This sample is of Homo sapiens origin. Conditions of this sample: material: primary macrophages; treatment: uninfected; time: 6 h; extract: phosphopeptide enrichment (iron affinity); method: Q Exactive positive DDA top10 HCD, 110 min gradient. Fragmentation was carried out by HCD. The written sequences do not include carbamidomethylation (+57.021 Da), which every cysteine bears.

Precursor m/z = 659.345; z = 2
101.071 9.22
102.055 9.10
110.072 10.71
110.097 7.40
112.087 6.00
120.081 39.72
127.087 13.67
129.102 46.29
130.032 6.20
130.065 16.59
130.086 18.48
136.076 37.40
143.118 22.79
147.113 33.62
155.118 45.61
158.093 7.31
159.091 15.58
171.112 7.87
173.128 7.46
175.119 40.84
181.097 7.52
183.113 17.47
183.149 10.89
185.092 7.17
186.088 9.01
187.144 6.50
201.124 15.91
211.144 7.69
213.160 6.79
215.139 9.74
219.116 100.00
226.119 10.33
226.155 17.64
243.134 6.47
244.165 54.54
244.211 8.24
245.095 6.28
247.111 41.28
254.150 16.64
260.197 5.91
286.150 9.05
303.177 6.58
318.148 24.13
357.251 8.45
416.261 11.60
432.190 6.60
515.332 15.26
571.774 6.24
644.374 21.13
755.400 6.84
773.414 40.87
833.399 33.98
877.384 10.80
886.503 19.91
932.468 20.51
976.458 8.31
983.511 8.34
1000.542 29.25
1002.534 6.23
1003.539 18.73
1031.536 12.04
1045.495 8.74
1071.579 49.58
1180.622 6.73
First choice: M[Oxidation]VANIEEVLQR
Assignment confidence: 99%
Elemental formula: C55H96N16O19S
Monoisotopic mass: 1316.6758 Da
Share of listed intensity explained: 43%
From protein: Vesicle-trafficking protein SEC22b (SEC22B, O75396)
Residues: 149-159
Taxon: Homo sapiens
Order not fixed by the main ion series: M1-V2
Peak labels:
101.071 9.22 imm(Q)
102.055 9.10 imm(E)
110.072 10.71 unknown
110.097 7.40 unknown
112.087 6.00 imm(R-NH3)
120.081 39.72 unknown
127.087 13.67 unknown
129.102 46.29 unknown
130.032 6.20 unknown
130.065 16.59 unknown
130.086 18.48 unknown
136.076 37.40 unknown
143.118 22.79 unknown
147.113 33.62 unknown
155.118 45.61 unknown
158.093 7.31 y1-NH3
159.091 15.58 unknown
171.112 7.87 unknown
173.128 7.46 unknown
175.119 40.84 y1
181.097 7.52 unknown
183.113 17.47 b2-CH4SO
183.149 10.89 unknown
185.092 7.17 unknown
186.088 9.01 unknown
187.144 6.50 unknown
201.124 15.91 unknown
211.144 7.69 unknown
213.160 6.79 unknown
215.139 9.74 unknown
219.116 100.00 a2
226.119 10.33 unknown
226.155 17.64 unknown
243.134 6.47 unknown
244.165 54.54 unknown
244.211 8.24 unknown
245.095 6.28 unknown
247.111 41.28 b2
254.150 16.64 b3-CH4SO
260.197 5.91 unknown
286.150 9.05 y2-NH3
303.177 6.58 y2
318.148 24.13 b3
357.251 8.45 unknown
416.261 11.60 y3
432.190 6.60 b4
515.332 15.26 y4
571.774 6.24 unknown
644.374 21.13 y5
755.400 6.84 y6-H2O
773.414 40.87 y6
833.399 33.98 unknown
877.384 10.80 unknown
886.503 19.91 y7
932.468 20.51 unknown
976.458 8.31 unknown
983.511 8.34 y8-NH3
1000.542 29.25 y8
1002.534 6.23 unknown
1003.539 18.73 unknown
1031.536 12.04 unknown
1045.495 8.74 unknown
1071.579 49.58 y9
1180.622 6.73 unknown